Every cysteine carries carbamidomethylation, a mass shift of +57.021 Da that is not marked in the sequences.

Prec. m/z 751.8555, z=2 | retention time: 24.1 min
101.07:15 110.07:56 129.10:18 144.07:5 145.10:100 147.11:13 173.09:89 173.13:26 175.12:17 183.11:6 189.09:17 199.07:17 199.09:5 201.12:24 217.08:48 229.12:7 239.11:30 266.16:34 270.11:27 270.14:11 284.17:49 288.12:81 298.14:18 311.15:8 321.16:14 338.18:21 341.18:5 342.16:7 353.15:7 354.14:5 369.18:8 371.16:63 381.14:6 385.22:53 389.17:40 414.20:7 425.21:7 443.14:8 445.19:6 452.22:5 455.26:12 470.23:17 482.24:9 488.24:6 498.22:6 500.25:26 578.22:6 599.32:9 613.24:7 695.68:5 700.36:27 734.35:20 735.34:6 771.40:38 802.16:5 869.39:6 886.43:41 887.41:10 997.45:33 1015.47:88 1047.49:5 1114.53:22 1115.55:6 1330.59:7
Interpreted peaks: 145.10: a2, 173.09: b2, 1015.47: y9, 288.12: b3, 371.16: b4-18, 110.07: imm H, 385.22: y3, 284.17: y2, 217.08: internal-DT, 886.43: y8, 389.17: b4, 771.40: y7, 266.16: y2-18, 997.45: y9-18, 239.11: internal-TH, 700.36: y6, 270.11: b3-18, 500.25: y4, 173.13: internal-TV-28, 201.12: internal-TV, 1114.53: y10, 129.10: y1-18, 199.07: internal-DT-18, 189.09: internal-DT-28, 470.23: b5-18, 147.11: y1, 482.24: y4-18, 599.32: y5, 1330.59: y12, 229.12: internal-VE, 445.19: internal-DTVE, 183.11: internal-TV-18, 488.24: b5, 869.39: y8-17, 354.14: internal-DTH
Likeliest peptide: TADTVEDATVDTHK (99%)
Modifications: none
Formula: C61H99N17O27
Cleavages seen: 12 of 13
Neutral mass: 1501.696 Da
Residues whose order the peaks leave open: T1-A2

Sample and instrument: Recorded for this sample: organism: Treponema sp. T19; material: cell pellet. The digesting enzyme was trypsin. What were the spectra measured on? Q Exactive.